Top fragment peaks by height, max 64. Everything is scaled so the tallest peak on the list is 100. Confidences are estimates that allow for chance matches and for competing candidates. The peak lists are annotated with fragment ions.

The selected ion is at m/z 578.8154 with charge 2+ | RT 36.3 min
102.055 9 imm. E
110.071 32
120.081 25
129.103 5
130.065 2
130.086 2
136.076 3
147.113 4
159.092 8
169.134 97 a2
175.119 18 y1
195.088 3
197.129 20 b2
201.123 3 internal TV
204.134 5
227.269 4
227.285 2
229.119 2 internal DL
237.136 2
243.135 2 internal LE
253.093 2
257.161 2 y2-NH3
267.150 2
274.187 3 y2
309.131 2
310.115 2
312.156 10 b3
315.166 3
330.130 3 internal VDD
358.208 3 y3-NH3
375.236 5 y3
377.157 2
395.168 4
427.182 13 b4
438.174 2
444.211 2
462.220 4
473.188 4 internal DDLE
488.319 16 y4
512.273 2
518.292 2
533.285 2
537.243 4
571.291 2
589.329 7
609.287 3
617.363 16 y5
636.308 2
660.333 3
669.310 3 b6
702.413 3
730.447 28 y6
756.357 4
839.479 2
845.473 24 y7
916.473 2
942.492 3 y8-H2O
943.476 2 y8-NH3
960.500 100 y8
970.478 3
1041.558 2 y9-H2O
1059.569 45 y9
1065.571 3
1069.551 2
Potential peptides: {"PVDDLELTVR": "99%"}
Mods: none
Elemental formula: C50H85N13O18
Monoisotopic mass: 1155.6136 Da
Cleavages seen: 9 of 9
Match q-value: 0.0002
Precursor neutral mass: 1155.616 Da

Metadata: Cleaved with trypsin. Precursors were fragmented using HCD.